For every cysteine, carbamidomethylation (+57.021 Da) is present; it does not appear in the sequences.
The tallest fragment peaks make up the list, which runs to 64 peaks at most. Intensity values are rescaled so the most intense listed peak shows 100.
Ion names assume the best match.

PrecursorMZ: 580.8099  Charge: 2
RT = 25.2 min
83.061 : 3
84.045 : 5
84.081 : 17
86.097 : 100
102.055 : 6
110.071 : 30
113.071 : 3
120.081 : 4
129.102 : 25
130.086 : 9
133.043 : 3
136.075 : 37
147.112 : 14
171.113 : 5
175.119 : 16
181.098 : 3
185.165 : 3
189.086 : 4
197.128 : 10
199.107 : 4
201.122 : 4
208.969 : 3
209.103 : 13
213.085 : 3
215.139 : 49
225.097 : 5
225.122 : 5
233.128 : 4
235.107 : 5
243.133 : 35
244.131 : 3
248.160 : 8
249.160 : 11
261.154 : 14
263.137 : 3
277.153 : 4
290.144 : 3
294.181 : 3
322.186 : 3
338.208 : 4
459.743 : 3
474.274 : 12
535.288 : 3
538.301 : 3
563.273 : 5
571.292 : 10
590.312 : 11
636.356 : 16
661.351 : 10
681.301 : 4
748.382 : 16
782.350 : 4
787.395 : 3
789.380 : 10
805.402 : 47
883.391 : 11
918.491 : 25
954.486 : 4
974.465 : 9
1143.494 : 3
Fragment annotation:
147.11 → y(1)
261.15 → y(2)
590.31 → y(5)
661.35 → y(6)
748.38 → y(7)
805.40 → y(8)
918.49 → y(9)
459.74 → y(9)++
243.13 → b(2)
129.10 → y(1)-H2O
130.09 → y(1)-NH3
244.13 → y(2)-NH3
787.40 → y(8)-H2O
225.12 → b(2)-H2O
338.21 → b(3)-H2O
102.06 → a(1)
215.14 → a(2)
171.11 → int(LG)
201.12 → int(SL)
84.05 → immonium E-H2O
84.08 → immonium K-NH3
86.10 → immonium L/I
Rank 1: ELLGSASLENK
Posterior probability: 99%
Modifications: none
Precursor mass error: -2.8 ppm
Backbone bonds with an ion: 7 of 10
Organism: Nezara viridula
Neutral mass: 1159.605 Da

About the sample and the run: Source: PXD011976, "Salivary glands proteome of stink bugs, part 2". The material is from Nezara viridula. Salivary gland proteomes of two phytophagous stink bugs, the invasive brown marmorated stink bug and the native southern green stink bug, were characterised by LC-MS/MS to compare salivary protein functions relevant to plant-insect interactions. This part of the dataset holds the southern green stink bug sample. Sample details: material: salivary glands; sex and stage: mature female; extract: soluble protein extract, trypsin digest. The protease used was trypsin. Which instrument? Q Exactive Plus.